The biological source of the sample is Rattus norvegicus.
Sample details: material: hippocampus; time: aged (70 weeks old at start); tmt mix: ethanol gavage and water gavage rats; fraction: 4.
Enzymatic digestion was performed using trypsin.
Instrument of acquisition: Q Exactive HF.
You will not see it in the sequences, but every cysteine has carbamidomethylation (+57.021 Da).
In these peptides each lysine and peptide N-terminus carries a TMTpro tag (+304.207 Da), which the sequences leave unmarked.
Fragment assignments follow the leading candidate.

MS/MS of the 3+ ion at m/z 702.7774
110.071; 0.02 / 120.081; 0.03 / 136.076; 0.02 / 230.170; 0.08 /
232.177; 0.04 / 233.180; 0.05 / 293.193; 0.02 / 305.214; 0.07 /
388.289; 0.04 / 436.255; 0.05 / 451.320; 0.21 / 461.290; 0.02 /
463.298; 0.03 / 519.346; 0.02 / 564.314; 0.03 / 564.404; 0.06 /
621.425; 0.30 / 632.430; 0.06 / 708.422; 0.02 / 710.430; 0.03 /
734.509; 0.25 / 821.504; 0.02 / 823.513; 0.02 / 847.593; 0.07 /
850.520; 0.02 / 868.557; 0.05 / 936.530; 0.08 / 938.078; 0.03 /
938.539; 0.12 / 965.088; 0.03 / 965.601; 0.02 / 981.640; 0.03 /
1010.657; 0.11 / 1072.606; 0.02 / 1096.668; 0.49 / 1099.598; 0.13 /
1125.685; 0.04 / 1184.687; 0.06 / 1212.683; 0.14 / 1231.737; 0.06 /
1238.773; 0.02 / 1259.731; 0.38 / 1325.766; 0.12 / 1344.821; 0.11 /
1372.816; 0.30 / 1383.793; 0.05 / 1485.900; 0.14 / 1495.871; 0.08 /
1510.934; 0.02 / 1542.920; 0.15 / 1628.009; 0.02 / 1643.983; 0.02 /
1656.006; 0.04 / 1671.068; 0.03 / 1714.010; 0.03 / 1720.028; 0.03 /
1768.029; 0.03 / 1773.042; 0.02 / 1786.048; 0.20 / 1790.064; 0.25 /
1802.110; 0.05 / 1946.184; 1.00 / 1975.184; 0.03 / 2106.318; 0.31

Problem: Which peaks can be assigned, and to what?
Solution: {"immonium Y": 136.08, "whole tag": 305.21, "b1": 436.26, "y1": 451.32, "y2": 564.40, "y3": 621.43, "y4": 734.51, "y5": 847.59, "b2": 868.56, "b3": 981.64, "y6": 1010.66, "b4": 1096.67, "y7": 1125.69, "a5": 1231.74, "y8": 1238.77, "b5": 1259.73, "a6": 1344.82, "b6": 1372.82, "b7": 1485.90, "b8": 1542.92, "a9": 1628.01, "b9": 1656.01, "y9": 1671.07, "p": 2106.32}

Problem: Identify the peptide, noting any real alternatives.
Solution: MKLDYILGLK
Certainty: very strong
Next best: none

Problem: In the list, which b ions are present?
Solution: b1, b2, b3, b4, b5, b6, b7, b8 and b9.

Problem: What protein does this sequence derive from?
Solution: Small ribosomal subunit protein uS4 (Rps9, P29314), residues 92 to 101; number of other genes with the same peptide: 1.